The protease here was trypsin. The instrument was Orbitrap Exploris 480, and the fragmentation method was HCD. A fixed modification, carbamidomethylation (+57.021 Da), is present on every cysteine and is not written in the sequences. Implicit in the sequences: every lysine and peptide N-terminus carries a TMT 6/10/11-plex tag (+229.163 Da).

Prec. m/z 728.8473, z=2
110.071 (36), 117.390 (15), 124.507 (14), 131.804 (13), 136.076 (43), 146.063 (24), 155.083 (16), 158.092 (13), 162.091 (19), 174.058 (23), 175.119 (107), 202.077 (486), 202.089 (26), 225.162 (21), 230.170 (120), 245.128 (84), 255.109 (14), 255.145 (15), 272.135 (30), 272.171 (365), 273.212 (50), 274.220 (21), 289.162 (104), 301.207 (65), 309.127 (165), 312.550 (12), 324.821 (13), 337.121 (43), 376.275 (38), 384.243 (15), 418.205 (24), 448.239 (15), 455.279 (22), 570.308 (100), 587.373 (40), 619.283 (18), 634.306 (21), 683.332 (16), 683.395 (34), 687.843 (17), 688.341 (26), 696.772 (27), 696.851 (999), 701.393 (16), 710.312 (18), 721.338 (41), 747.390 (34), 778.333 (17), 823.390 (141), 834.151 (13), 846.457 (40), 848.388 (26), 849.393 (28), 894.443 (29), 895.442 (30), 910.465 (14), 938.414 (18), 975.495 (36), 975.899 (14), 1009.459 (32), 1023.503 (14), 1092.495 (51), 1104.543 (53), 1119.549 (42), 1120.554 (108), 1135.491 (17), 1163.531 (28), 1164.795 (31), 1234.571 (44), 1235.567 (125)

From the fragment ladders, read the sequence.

The precursor at m/z 728.8473 with charge 2+ has a neutral mass of 1455.680 Da.

The y ions, taken from the C-terminus, build up from water plus a proton (19.018):
y1 175.119: +156.101 = R
y2 289.162: +114.043 = N
y3 418.205: +129.043 = E
y5 710.312: +292.107 = a gap (could be E + Y, in either order)
y6 823.390: +113.078 = L/I
y7 938.414: +115.024 = D
y8 1009.459: +71.045 = A
Remaining mass between the last y ion and MH+: 447.23 = a gap (could be A + M(+15.99), or M + S, after taking off the terminal +229.16, in either order)

From the N-terminus, the b series, with one proton (1.007) as its origin:
b1 301.207: +300.200 = A with the terminal +229.16
b2 448.239: +147.032 = M(+15.99)
b ion 634.306: +186.067 = a gap (could be W, or A + D, or E + G, in either order)
b ion 747.390: +113.084 = L/I

Sequence with mass gaps: AM(+15.99)ADL[292.107]ENR. Read L as L or I.

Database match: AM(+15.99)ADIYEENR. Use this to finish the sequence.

YE weighs 292.106, for the gap of 292.107.
Peptide mass: 1455.687 Da (calculated).

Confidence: 0.99
Assignments: {"136.076": "immonium Y", "158.092": "y1-NH3", "175.119": "y1", "230.170": "whole tag", "272.135": "y2-NH3", "273.212": "a1", "289.162": "y2", "301.207": "b1", "384.243": "b2-CH4SO", "418.205": "y3", "448.239": "b2", "455.279": "b3-CH4SO", "570.308": "b4-CH4SO", "634.306": "b4", "683.395": "b5-CH4SO", "696.851": "precursor-CH4SO^2", "710.312": "y5", "747.390": "b5", "823.390": "y6", "846.457": "b6-CH4SO", "938.414": "y7", "975.495": "b7-CH4SO", "1009.459": "y8", "1092.495": "y9-CH4SO", "1104.543": "b8-CH4SO"}